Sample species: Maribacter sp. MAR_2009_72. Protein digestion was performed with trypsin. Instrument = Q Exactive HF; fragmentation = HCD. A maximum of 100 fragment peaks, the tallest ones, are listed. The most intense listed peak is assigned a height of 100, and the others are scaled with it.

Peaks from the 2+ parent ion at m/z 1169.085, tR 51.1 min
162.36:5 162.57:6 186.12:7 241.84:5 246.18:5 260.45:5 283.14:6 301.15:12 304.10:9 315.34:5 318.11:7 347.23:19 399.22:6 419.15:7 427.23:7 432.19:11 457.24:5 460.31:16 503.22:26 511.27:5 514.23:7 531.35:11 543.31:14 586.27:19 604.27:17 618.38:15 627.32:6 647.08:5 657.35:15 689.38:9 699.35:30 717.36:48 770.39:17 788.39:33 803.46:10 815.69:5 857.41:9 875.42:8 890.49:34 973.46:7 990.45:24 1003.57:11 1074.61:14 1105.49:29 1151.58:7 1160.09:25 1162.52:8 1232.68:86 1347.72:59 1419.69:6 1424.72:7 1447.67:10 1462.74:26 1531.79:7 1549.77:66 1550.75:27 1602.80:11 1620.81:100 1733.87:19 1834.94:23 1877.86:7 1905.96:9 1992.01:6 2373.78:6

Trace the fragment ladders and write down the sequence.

The precursor ion (m/z 1169.085, charge 2+) has a neutral mass of 2336.155 Da.

y ladder, read from the C-terminal end, beginning with water plus a proton (19.018):
y2 246.18: +227.16 = tentatively K + V, order unknown
y3 347.23: +101.05 = T
y4 460.31: +113.08 = L/I
y5 531.35: +71.04 = A
y6 618.38: +87.03 = S
y8 803.46: +185.08 = tentatively A + N, or G + Q, order unknown
y9 890.49: +87.03 = S
y10 1003.57: +113.08 = L/I
y11 1074.61: +71.04 = A
y13 1232.68: +158.07 = tentatively A + S, or G + T, order unknown
y14 1347.72: +115.04 = a gap consistent with D
y15 1462.74: +115.02 = D
y16 1549.77: +87.03 = S
y17 1620.81: +71.04 = A
y19 1834.94: +214.13 = tentatively L/I + T, order unknown
y20 1905.96: +71.02 = A
What remains between the final y ion and the whole peptide (MH+)? 431.20 = a stretch that the mass alone does not identify

With a proton (1.007) as the starting point, the b ladder from the N-terminus reads:
b2 186.12: +185.11 = tentatively G + K, order unknown
b3 301.15: +115.03 = D
b4 432.19: +131.04 = M
b5 503.22: +71.03 = A
b6 604.27: +101.05 = T
b7 717.36: +113.09 = L/I
b8 788.39: +71.03 = A
b9 875.42: +87.03 = S
b10 990.45: +115.03 = D
b11 1105.49: +115.04 = a gap consistent with D
b12 1162.52: +57.03 = G
b(n) 1447.67: +285.15 = tentatively E + R, or V + W, order unknown
b(n) 1877.86: +430.19 = a stretch that the mass alone does not identify

b 1162.52 plus y 1074.61 differs from the neutral mass plus two protons by 101.04 = T

Together the steps give [185.11]DMATLASD[115.04]GTALS[185.08]SALT[227.16], with each open stretch written as its mass. L = Leu or Ile.

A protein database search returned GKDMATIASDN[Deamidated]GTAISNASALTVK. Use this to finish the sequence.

185.11: GK, 185.116 by calculation
115.04: N[Deamidated], 115.027 by calculation
185.08: NA, 185.080 by calculation
227.16: VK, 227.163 by calculation
The peptide's calculated mass is 2336.153 Da.

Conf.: 0.99
Explained peaks: 1620.81: y17, 1232.68: y13, 1549.77: y16, 1347.72: y14, 717.36: b7, 890.49: y9, 788.39: b8, 699.35: b7-H2O, 1105.49: b11, 1462.74: y15, 503.22: b5, 1160.09: parent-H2O++, 990.45: b10, 1834.94: y19, 347.23: y3, 586.27: b6-H2O, 1733.87: y18, 770.39: b8-H2O, 604.27: b6, 460.31: y4, 618.38: y6, 1074.61: y11, 301.15: b3, 531.35: y5, 432.19: b4, 1602.80: y17-H2O, 1003.57: y10, 1447.67: b15, 803.46: y8, 857.41: b9-H2O, 1905.96: y20, 875.42: b9, 1162.52: b12, 1877.86: b20, 186.12: b2, 318.11: internal DMA, 283.14: b3-H2O, 246.18: y2